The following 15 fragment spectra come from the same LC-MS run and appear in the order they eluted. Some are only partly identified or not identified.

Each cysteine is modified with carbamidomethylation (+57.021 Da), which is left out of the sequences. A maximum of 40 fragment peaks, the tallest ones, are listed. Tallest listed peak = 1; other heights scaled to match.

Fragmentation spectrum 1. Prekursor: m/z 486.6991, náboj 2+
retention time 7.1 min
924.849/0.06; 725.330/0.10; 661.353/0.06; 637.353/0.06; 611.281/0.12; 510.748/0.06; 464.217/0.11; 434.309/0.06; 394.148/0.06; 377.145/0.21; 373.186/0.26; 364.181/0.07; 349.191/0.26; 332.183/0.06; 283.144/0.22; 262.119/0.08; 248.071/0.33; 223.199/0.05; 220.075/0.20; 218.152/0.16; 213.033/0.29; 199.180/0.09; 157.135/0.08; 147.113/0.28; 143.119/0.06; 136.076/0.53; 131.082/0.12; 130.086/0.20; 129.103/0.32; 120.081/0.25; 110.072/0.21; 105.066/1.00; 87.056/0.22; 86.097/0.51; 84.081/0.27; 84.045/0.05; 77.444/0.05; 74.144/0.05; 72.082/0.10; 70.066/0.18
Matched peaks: y1+ +K (147.113) | y2+ +A (218.152) | y3+ +M (349.191) | y4+ +D (464.217) | y5+ +F (611.281) | y6+ +N (725.330) | b2+ +SC (248.071) | y1-H2O+ (129.103) | y1-NH3+ (130.086) | a2+ (220.075) | internal-NFD (377.145) | K-NH3 immonium (84.081) | N immonium (87.056) | F immonium (120.081)
Best hit: SCNFDMAK (high)

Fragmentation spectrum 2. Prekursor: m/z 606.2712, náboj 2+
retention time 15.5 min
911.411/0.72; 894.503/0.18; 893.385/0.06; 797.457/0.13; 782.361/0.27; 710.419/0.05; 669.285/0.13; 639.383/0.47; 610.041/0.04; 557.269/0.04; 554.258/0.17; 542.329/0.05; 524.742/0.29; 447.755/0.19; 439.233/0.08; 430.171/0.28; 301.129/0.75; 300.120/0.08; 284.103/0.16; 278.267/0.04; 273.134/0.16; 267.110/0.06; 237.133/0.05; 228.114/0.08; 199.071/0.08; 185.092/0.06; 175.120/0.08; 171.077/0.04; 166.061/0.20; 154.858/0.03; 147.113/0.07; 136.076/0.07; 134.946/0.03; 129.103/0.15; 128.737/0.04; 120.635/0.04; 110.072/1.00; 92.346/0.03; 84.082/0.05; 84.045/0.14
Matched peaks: y1+ +R (175.120) | y3+ +YT (439.233) | y4+ +D (554.258) | y5+ +D (669.285) | y6+ +I (782.361) | y7+ +E (911.411) | y8++ +H (524.742) | b2+ +YH (301.129) | b3+ +E (430.171) | y7-H2O+ (893.385) | a2+ (273.134) | internal-HE (267.110) | E-H2O immonium (84.045) | H immonium (110.072) | Y immonium (136.076)
Best hit: YHEIDDYTR (high)

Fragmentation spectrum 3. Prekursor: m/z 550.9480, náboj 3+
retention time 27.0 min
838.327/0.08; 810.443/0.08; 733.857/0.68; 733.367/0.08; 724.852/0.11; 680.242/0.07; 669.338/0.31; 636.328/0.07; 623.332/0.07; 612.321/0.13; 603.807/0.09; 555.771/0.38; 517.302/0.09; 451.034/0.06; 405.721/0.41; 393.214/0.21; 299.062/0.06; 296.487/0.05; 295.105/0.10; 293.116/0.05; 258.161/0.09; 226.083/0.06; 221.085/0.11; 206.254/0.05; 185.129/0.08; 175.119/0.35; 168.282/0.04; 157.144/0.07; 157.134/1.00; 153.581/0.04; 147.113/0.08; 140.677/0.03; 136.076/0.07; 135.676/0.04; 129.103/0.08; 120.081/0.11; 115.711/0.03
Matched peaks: y1+ +R (175.119) | y6+ (810.443) | y6++ (405.721) | y9++ +AND (555.771) | y10++ +L (612.321) | y11++ +N (669.338) | y12++ +E (733.857) | b2+ +AI (185.129) | y10-NH3++ (603.807) | y12-H2O++ (724.852) | a2+ (157.134)
Best hit: AIENLANDHNIRDR (fairly high)

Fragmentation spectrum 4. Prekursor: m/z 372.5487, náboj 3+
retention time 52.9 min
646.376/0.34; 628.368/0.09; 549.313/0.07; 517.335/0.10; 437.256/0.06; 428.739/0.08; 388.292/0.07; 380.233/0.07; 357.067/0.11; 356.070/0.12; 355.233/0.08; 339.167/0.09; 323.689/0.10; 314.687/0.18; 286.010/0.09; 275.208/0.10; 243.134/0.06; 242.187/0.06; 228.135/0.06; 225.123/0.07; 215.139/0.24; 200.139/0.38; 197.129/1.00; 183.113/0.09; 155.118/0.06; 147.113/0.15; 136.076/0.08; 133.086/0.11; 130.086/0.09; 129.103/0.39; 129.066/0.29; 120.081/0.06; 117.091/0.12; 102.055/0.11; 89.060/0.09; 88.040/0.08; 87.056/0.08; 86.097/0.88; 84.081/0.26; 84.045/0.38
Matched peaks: y1+ +K (147.113) | y2+ +K (275.208) | y3+ +I (388.292) | y4+ +E (517.335) | y5+ +E (646.376) | y5++ (323.689) | y6++ +I (380.233) | y7++ +N (437.256) | b2+ +EL (243.134) | y1-H2O+ (129.103) | y1-NH3+ (130.086) | y5-H2O+ (628.368) | y5-H2O++ (314.687) | y7-NH3++ (428.739) | b2-H2O+ (225.123) | b3-H2O+ (339.167) | a1+ (102.055) | a2+ (215.139) | internal-LN-CO (200.139) | internal-LN (228.135) | internal-IK (242.187) | E-H2O immonium (84.045) | K-NH3 immonium (84.081) | L/I immonium (86.097) | N immonium (87.056)
Best hit: ELNIEEIKK (medium) / EINIEEIKK (very low)
The sequence fits with Ile and with Leu.

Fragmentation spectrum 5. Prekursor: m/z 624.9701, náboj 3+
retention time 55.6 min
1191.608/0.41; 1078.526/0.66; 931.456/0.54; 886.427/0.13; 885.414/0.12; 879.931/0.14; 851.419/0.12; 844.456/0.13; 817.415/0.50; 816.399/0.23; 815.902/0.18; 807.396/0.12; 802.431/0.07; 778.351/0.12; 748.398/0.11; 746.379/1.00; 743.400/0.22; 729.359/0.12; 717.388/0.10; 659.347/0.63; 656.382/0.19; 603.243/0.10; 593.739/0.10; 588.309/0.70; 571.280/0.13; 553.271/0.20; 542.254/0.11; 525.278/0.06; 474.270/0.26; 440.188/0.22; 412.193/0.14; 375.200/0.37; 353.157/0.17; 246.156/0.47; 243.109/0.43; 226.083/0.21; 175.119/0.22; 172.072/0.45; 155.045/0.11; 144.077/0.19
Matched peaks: y1+ +R (175.119) | y2+ +A (246.156) | y3+ +E (375.200) | y4+ +V (474.270) | y5+ +N (588.309) | y6+ +A (659.347) | y7+ +S (746.379) | y8+ +A (817.415) | y9+ +N (931.456) | y10+ +F (1078.526) | y11+ +L (1191.608) | y15++ (815.902) | y16++ +A (851.419) | y17++ +G (879.931) | b2+ +NG (172.072) | b3+ +A (243.109) | y5-NH3+ (571.280) | y7-NH3+ (729.359) | y15-NH3++ (807.396) | b2-NH3+ (155.045) | b3-NH3+ (226.083) | b8-NH3+ (778.351) | a2+ (144.077) | internal-SQH (353.157) | internal-SSQH (440.188) | y15++ 13C (816.399)
Best hit: NGASSQHLFNASANVEAR (high)

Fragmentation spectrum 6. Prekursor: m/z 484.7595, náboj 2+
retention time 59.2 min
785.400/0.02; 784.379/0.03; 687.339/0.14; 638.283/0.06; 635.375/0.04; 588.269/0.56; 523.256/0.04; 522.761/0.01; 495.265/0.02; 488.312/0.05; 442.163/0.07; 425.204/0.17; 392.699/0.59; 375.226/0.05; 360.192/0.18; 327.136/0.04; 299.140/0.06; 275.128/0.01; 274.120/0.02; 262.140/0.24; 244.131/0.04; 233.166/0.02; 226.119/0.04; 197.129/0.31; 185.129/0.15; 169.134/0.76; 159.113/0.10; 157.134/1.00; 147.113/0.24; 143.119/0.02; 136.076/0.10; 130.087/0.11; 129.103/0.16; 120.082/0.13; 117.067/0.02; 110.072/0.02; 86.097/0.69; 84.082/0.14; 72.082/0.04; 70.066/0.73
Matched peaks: y1+ +K (147.113) | y2+ +D (262.140) | y3+ +Y (425.204) | y4+ +Y (588.269) | y5+ +V (687.339) | y6++ +P (392.699) | b2+ +AL (185.129) | y1-H2O+ (129.103) | y1-NH3+ (130.087) | y2-H2O+ (244.131) | a2+ (157.134) | internal-PV-CO (169.134) | internal-PV (197.129) | internal-YY-CO (299.140) | internal-YY (327.136) | internal-PVY (360.192) | internal-YYD (442.163) | internal-PVYY (523.256) | internal-PVYYD (638.283) | P immonium (70.066) | V immonium (72.082) | K-NH3 immonium (84.082) | L/I immonium (86.097) | Y immonium (136.076)
Best hit: ALPVYYDK (high)

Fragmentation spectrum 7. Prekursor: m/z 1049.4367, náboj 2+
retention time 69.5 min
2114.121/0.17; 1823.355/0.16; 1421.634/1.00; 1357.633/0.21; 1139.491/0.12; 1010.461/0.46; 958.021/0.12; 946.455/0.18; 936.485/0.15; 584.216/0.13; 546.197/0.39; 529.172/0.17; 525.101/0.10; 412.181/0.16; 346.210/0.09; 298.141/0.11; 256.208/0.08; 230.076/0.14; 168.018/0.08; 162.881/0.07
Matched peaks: y9+ (1010.461) | y10+ +E (1139.491) | y13+ +PAN (1421.634) | b2+ +DN (230.076) | b5+ +MQG (546.197) | y9-CH4SO+ (946.455) | y13-CH4SO+ (1357.633) | b5-NH3+ (529.172) | internal-PANE (412.181)
Best hit: DNMQGMPANEPEYGQAM[+15.9949]AK (fairly high)

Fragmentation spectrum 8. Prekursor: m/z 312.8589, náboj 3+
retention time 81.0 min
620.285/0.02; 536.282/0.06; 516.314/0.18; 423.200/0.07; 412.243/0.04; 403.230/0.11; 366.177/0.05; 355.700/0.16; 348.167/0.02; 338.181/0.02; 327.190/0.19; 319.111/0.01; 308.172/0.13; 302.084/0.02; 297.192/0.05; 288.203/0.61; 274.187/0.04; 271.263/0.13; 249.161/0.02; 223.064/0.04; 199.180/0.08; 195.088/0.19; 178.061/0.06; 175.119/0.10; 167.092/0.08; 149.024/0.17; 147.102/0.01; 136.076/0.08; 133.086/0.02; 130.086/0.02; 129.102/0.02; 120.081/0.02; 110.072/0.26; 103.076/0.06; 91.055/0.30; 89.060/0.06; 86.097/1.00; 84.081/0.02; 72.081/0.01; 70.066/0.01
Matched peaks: y1+ +R (175.119) | y2+ +L (288.203) | y3+ +D (403.230) | y4+ +I (516.314) | y5++ +H (327.190) | y6++ +G (355.700) | y7++ +L (412.243) | a2+ (199.180) | internal-GH-CO (167.092) | internal-GH (195.088) | internal-LGH (308.172) | internal-HID (366.177) | internal-GHID (423.200) | L/I immonium (86.097) | H immonium (110.072)
Best hit: LLGHIDLR (high)

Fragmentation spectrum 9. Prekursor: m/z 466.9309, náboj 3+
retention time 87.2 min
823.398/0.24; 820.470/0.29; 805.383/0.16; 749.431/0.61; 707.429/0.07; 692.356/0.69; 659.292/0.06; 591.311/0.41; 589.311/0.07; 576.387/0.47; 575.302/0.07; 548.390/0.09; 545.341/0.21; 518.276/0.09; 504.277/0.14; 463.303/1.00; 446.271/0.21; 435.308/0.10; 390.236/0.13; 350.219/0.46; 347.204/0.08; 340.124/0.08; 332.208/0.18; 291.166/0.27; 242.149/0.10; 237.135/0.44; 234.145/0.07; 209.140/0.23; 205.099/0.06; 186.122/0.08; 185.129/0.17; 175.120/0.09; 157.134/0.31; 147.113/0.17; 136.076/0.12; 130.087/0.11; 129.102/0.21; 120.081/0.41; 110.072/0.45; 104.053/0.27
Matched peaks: y1+ +K (147.113) | y2+ +S (234.145) | y3+ +G (291.166) | y4+ +V (390.236) | y5+ +N (504.277) | y6+ +S (591.311) | y7+ +T (692.356) | y8+ +M (823.398) | b2+ +HV (237.135) | b3+ +I (350.219) | b4+ +L (463.303) | b5+ +I (576.387) | b6+ +M (707.429) | y1-H2O+ (129.102) | y1-NH3+ (130.087) | y8-H2O+ (805.383) | b3-H2O+ (332.208) | a2+ (209.140) | a4+ (435.308) | a5+ (548.390) | M immonium (104.053) | H immonium (110.072)
Best hit: HVILIMTSNVGSK (high)
Likely interfering peptide: IAGFVVATR, 2+, precursor 467.28. Ions: y1+ (175.120) | b2+ (185.129) | b3+ (242.149) | y3+ (347.204) | y4+ (446.271) | y5+ (545.341) | y7+ (749.431) | y8+ (820.470)

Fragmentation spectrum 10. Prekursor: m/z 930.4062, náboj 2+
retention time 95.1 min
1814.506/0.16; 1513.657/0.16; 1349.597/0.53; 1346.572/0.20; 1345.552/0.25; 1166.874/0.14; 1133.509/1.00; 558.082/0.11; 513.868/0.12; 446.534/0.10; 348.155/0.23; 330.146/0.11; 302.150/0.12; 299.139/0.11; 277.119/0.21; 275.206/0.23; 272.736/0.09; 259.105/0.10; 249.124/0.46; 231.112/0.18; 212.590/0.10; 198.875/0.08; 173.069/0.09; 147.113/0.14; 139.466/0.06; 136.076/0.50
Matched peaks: y1+ +K (147.113) | y2+ +K (275.206) | y9+ (1133.509) | y11+ +SE (1349.597) | b2+ +EF (277.119) | b3+ +A (348.155) | b2-H2O+ (259.105) | b3-H2O+ (330.146) | a2+ (249.124) | Y immonium (136.076)
Best hit: EFAYSEPCLDEEDKK (fairly high)

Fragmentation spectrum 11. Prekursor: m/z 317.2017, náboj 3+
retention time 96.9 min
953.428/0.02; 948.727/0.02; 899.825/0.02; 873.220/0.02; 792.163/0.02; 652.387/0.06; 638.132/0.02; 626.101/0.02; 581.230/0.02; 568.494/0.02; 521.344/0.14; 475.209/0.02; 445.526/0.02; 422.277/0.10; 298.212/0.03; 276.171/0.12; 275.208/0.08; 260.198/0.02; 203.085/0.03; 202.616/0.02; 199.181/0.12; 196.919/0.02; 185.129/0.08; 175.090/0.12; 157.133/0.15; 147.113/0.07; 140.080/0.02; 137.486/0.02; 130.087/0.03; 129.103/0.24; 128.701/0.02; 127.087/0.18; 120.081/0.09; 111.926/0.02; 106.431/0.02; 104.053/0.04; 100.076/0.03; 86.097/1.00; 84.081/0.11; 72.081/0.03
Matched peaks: y1+ +K (147.113) | y2+ +K (275.208) | y3+ +F (422.277) | y4+ +V (521.344) | y5+ +M (652.387) | b3+ +LLA (298.212) | y1-H2O+ (129.103) | y1-NH3+ (130.087) | a2+ (199.181) | internal-LA-CO (157.133) | internal-AM-CO (175.090) | internal-LA (185.129) | internal-AM (203.085) | internal-FK (276.171) | V immonium (72.081) | K-NH3 immonium (84.081) | L/I immonium (86.097) | M immonium (104.053) | F immonium (120.081)
Best hit: LLAMVFKK (fairly high)

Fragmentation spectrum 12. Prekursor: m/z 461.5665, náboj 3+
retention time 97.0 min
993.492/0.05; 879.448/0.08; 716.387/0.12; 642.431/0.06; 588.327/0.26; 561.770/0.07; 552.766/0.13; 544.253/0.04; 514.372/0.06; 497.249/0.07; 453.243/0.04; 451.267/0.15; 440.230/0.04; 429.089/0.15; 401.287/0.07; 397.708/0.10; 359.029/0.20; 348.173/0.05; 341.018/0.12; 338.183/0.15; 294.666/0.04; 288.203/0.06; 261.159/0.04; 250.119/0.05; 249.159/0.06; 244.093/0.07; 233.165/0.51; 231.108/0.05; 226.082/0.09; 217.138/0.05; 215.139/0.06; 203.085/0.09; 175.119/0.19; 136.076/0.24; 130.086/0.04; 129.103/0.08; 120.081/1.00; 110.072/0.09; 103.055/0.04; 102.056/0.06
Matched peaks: y1+ +R (175.119) | y2+ +Y (338.183) | y3+ +L (451.267) | y4+ +H (588.327) | y4++ (294.666) | y5+ +Q (716.387) | y6+ +Y (879.448) | y6++ (440.230) | y7+ +N (993.492) | y7++ (497.249) | y8++ +E (561.770) | b2+ +FI (261.159) | y8-H2O++ (552.766) | a2+ (233.165) | internal-EN-H2O (226.082) | internal-EN (244.093) | E immonium (102.056) | H immonium (110.072) | F immonium (120.081) | Y immonium (136.076)
Best hit: FIENYQHLYR (high)

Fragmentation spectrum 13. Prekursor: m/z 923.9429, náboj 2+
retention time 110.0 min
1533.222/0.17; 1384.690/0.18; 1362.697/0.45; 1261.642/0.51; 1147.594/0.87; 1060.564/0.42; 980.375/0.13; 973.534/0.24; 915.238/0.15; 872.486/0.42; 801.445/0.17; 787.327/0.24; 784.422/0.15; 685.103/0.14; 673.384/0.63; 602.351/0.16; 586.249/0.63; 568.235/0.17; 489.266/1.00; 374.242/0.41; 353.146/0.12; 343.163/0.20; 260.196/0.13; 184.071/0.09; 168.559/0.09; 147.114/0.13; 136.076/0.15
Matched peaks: y1+ +K (147.114) | y2+ +L (260.196) | y3+ +N (374.242) | y4+ +D (489.266) | y5+ +I (602.351) | y6+ +A (673.384) | y7+ +Q (801.445) | y8+ +A (872.486) | y9+ +T (973.534) | y10+ +S (1060.564) | y11+ +S (1147.594) | y12+ +N (1261.642) | y13+ +T (1362.697) | b6+ (586.249) | b8+ +NS (787.327) | y7-NH3+ (784.422) | b4-H2O+ (353.146) | b6-H2O+ (568.235) | internal-IDN (343.163)
Best hit: [-17.0265]-QTASNTNSSTAQAIDNLK (high)

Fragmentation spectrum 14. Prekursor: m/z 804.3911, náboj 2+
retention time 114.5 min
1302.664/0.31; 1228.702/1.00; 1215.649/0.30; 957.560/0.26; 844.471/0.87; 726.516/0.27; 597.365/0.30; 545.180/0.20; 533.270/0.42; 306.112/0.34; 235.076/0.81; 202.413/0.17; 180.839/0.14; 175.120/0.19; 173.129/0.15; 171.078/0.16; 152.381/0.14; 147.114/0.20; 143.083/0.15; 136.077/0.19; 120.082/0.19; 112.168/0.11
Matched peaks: y1+ +K (147.114) | y7+ (844.471) | y8+ +I (957.560) | y10+ +EE (1215.649) | y11+ +S (1302.664) | b2+ +SM[+15.9949] (235.076) | b3+ +A (306.112) | b2-CH4SO+ (171.078) | Y immonium (136.077)
Best hit: SM[+15.9949]ASEEIGLNHYLK (fairly high)

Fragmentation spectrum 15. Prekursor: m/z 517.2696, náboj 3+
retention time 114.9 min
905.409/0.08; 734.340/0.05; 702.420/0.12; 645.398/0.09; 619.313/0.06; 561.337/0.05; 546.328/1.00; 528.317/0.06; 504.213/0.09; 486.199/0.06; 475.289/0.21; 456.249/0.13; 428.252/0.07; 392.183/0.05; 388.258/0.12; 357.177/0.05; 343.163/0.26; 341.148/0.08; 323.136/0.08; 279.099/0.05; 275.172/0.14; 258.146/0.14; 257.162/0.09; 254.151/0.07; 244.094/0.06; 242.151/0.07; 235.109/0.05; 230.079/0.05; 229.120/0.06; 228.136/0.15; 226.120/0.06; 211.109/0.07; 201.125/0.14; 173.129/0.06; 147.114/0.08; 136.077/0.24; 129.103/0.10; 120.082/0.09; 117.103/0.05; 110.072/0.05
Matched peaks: y1+ +K (147.114) | y2+ +Q (275.172) | y3+ +L (388.258) | y4+ +S (475.289) | y5+ +A (546.328) | y6+ +V (645.398) | y7+ +G (702.420) | b2+ +VQ (228.136) | b3+ +D (343.163) | b4+ +L (456.249) | b5+ +Y (619.313) | b6+ +D (734.340) | b8+ +NG (905.409) | y1-H2O+ (129.103) | y2-H2O+ (257.162) | y2-NH3+ (258.146) | y5-H2O+ (528.317) | b2-NH3+ (211.109) | a4+ (428.252) | internal-SL-CO (173.129) | internal-SL (201.125) | internal-DL (229.120) | internal-DN (230.079) | internal-LQ (242.151) | internal-QD (244.094) | internal-YD (279.099) | internal-QDL (357.177) | internal-DLY (392.183) | Y immonium (136.077)
Best hit: VQDLYDNGVASLQK (fairly high)

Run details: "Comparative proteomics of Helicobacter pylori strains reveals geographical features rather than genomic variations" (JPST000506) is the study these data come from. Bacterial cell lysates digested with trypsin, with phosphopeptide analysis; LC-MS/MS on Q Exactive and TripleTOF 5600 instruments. Conditions of this sample: organism: Helicobacter pylori. Protease used: trypsin.